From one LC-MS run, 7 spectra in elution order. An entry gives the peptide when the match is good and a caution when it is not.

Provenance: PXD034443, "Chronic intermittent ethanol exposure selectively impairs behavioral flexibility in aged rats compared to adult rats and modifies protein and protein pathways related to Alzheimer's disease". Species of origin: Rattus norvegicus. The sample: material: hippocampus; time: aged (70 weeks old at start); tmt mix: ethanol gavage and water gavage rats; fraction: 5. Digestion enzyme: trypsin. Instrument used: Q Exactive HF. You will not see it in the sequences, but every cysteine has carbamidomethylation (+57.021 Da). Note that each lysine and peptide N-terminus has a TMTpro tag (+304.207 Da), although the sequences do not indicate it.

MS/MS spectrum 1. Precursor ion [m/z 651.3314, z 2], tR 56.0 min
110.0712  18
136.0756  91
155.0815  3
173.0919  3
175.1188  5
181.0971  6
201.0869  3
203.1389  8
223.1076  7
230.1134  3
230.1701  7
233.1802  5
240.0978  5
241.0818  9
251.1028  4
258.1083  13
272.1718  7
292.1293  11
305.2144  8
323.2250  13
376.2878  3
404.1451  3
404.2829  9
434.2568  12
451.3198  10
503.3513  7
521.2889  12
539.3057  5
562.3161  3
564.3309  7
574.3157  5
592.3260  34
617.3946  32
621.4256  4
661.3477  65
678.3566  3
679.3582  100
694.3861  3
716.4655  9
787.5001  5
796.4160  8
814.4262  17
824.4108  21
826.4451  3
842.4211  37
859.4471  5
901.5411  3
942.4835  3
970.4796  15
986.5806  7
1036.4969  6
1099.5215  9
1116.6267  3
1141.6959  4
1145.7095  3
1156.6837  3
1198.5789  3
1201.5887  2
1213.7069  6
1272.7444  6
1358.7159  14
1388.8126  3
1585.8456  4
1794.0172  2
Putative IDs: {"ESASYQEAL": "99%"}
PTMs: only the fixed ones | Molecular formula: C50[13C]7H89N11[15N]2O21 | Bonds covered: 7 of 8 | Species: Rattus norvegicus | Observed mass: 1300.648 Da | Order not fixed by the main ion series: A8-L9
Annotation: 679.3582 = b4 | 136.0756 = imm Y | 661.3477 = b4-H2O | 842.4211 = b5 | 592.3260 = b3 | 824.4108 = b5-H2O | 814.4262 = a5 | 970.4796 = b6 | 258.1083 = int QE | 434.2568 = b1 | 521.2889 = b2 | 292.1293 = int YQ | 1099.5215 = b7 | 203.1389 = y2 | 305.2144 = tag ion | 223.1076 = int SY-CO | 564.3309 = a3 | 574.3157 = b3-H2O | 240.0978 = int QE-H2O | 251.1028 = int SY | 173.0919 = int EA-CO | 942.4835 = a6 | 230.1134 = int QE-CO | 201.0869 = int EA

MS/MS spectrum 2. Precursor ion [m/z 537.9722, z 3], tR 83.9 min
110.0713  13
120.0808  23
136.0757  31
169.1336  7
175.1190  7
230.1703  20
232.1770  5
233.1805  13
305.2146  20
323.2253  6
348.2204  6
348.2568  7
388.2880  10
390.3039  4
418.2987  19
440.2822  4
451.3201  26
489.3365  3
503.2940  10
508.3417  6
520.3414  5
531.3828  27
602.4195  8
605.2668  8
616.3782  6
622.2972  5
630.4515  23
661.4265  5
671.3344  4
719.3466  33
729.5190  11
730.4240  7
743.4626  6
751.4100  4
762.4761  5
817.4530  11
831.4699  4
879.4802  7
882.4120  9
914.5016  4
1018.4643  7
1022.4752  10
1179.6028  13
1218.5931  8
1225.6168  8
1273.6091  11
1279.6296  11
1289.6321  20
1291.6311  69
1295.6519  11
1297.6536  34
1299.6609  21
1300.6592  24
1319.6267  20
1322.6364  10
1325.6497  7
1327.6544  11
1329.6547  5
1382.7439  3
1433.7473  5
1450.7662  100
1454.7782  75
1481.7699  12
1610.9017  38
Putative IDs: unidentified
Observed mass: 1610.895 Da

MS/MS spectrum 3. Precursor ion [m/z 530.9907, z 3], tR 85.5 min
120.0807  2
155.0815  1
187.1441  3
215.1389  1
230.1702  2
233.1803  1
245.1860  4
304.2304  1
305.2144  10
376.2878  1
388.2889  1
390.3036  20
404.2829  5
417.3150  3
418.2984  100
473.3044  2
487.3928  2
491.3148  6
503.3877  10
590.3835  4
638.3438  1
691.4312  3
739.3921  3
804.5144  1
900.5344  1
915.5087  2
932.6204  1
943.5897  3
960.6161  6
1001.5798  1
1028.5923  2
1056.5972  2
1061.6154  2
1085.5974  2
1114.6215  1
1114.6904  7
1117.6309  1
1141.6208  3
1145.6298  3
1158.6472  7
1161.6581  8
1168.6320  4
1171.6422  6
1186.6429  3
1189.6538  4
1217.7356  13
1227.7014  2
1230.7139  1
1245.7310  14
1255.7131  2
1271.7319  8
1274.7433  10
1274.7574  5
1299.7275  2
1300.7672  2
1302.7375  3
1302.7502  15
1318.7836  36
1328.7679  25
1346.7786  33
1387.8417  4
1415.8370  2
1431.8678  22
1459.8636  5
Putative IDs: {"VSVTIRPGMTLL": "99%"}
PTMs: only the fixed ones | Molecular formula: C65[13C]7H128N16[15N]2O19S | Bonds covered: 10 of 11 | Species: Rattus norvegicus | Observed mass: 1589.950 Da | Order not fixed by the main ion series: P7-G8
Annotation: 1318.7836 = a10 | 1346.7786 = b10 | 1328.7679 = b10-H2O | 1431.8678 = a11 | 1245.7310 = b9 | 1217.7356 = a9 | 305.2144 = tag ion | 1114.6904 = b8 | 960.6161 = b6 | 491.3148 = b2 | 404.2829 = b1 | 1459.8636 = b11 | 590.3835 = b3 | 245.1860 = y2 | 943.5897 = b6-NH3 | 691.4312 = b4 | 473.3044 = b2-H2O | 804.5144 = b5 | 376.2878 = a1 | 900.5344 = y8 | 1001.5798 = y9 | 932.6204 = a6

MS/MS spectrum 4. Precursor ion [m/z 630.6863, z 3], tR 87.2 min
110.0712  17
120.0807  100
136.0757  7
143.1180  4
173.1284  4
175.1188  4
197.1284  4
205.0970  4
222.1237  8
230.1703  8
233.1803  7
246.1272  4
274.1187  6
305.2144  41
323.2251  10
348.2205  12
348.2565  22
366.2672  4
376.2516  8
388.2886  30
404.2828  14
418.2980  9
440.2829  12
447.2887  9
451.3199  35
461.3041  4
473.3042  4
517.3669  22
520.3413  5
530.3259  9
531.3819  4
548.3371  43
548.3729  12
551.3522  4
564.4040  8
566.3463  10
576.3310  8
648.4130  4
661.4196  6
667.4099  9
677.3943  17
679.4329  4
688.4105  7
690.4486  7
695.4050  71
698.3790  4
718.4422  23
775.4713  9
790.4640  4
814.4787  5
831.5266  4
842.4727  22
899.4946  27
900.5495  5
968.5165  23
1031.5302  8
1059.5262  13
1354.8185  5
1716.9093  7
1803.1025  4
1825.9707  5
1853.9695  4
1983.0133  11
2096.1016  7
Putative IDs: none found
Observed mass: 1889.037 Da

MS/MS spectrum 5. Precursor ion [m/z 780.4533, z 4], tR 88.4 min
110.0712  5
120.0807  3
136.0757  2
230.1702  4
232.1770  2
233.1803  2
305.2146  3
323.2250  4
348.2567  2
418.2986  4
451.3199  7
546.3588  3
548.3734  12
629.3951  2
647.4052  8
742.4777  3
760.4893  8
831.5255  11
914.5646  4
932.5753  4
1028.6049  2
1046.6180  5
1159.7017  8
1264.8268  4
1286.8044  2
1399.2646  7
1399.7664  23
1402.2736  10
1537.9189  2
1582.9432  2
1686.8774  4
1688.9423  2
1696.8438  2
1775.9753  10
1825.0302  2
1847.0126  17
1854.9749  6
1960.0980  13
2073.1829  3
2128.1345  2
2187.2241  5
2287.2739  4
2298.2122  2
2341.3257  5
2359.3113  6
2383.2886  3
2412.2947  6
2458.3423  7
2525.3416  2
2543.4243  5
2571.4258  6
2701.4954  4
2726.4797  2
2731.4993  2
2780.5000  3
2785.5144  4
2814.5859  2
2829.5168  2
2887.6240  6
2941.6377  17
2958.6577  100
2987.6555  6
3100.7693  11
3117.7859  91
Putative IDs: {"LQTLATNLLASEASDKGNLPK plus a sodium ion in place of a proton (+21.982 Da), site not determined": "90%"}
Species: Rattus norvegicus | Observed mass: 3117.784 Da
Annotation: 1847.0126 = y12 | 1960.0980 = y13 | 548.3734 = y2 | 831.5255 = b5 | 1775.9753 = y11 | 1159.7017 = b8 | 647.4052 = b3 | 760.4893 = b4 | 451.3199 = y1 | 2458.3423 = b18 | 1854.9749 = b15 | 2359.3113 = y17 | 2571.4258 = b19 | 1046.6180 = b7 | 2543.4243 = a19 | 2187.2241 = y15 | 1264.8268 = y6 | 914.5646 = b6-H2O | 418.2986 = b1 | 932.5753 = b6 | 2701.4954 = y20 | 2287.2739 = b16 | 305.2146 = tag ion | 2073.1829 = y14 | 546.3588 = b2 | 742.4777 = b4-H2O | 629.3951 = b3-H2O | 1537.9189 = y9 | 1028.6049 = b7-H2O | 1688.9423 = y10

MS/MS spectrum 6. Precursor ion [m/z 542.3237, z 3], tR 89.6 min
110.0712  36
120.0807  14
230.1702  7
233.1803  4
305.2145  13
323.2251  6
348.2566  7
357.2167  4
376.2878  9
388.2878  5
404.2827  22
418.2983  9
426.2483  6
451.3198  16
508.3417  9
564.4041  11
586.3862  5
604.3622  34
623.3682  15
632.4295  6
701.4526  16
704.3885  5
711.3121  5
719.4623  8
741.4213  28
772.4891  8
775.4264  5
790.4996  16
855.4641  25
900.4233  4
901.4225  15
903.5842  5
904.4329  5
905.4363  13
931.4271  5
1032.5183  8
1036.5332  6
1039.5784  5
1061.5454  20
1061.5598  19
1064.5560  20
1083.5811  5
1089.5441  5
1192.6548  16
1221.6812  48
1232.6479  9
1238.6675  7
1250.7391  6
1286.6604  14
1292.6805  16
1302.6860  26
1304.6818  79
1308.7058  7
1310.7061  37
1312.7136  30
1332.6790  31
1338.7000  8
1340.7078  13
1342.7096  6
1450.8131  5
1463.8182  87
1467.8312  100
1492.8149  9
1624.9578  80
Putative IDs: no confident match
Observed mass: 1623.949 Da

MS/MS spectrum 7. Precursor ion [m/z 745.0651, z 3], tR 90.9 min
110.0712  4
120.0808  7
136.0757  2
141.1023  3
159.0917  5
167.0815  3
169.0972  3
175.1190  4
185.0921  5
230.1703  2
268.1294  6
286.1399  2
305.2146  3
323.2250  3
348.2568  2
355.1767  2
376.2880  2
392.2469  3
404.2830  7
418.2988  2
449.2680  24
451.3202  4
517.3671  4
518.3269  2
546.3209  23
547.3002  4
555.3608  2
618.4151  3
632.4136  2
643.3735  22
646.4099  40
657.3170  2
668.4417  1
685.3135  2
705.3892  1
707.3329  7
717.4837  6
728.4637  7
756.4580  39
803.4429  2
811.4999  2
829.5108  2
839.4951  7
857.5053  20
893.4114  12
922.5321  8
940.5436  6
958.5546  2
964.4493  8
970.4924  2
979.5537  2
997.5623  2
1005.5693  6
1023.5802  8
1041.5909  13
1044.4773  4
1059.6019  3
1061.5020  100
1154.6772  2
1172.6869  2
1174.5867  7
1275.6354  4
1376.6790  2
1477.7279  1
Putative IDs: {"SGPPLTTTLPAWCGLMAR": "99%"}
PTMs: only the fixed ones | Molecular formula: C93[13C]7H162N24[15N]2O27S2 | Bonds covered: 14 of 17 | Species: Rattus norvegicus | Observed mass: 2232.173 Da | Order not fixed by the main ion series: G14-A17
Annotation: 1061.5020 = y9 | 756.4580 = b5 | 449.2680 = b2 | 546.3209 = b3 | 643.3735 = b4 | 857.5053 = b6 | 1041.5909 = b8-H2O | 893.4114 = y7 | 964.4493 = y8 | 707.3329 = y6 | 728.4637 = a5 | 839.4951 = b6-H2O | 1174.5867 = y10 | 940.5436 = b7-H2O | 159.0917 = imm W | 547.3002 = y5 | 175.1190 = y1 | 1044.4773 = y9-NH3 | 1275.6354 = y11 | 169.0972 = int PA | 305.2146 = tag ion | 141.1023 = int PA-CO | 392.2469 = b1 | 1059.6019 = b8 | 685.3135 = int PAWCGL | 1376.6790 = y12 | 829.5108 = a6 | 355.1767 = int PAW | 518.3269 = a3 | 958.5546 = b7 | 1172.6869 = b9 | 1154.6772 = b9-H2O | 1477.7279 = y13